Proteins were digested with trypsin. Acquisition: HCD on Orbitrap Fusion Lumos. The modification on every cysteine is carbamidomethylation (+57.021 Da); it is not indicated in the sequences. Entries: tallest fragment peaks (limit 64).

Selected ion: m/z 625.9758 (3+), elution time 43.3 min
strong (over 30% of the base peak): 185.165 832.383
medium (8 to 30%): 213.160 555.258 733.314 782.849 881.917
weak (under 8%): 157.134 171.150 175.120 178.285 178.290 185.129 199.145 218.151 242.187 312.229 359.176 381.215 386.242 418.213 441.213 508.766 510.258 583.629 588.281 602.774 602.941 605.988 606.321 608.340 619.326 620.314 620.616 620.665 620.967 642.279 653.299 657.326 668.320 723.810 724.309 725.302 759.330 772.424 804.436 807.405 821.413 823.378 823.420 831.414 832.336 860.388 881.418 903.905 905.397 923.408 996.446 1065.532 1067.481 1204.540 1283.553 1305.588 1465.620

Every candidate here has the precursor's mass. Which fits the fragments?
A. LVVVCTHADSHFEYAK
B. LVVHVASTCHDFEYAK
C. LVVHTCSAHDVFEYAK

The peptide is LVVVCTHADSHFEYAK (A). Matched b and y fragment ions: 19 for A, 9 for B and 9 for C.

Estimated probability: 99%
Ions assigned:
171.150 VV-CO internal
185.165 a2
199.145 VV internal
213.160 b2
218.151 y2
312.229 b3
359.176 VVC internal
381.215 y3
441.213 y7++
510.258 y4
555.258 y14+++
588.281 y15+++
602.774 y10++
653.299 y11++
657.326 y5
724.309 y12-H2O++
733.314 y12++
782.849 y13++
823.378 y14-H2O++
832.383 y14++
881.418 y7
881.917 y15++
996.446 y8
1067.481 y9
1204.540 y10
1305.588 y11
1465.620 y12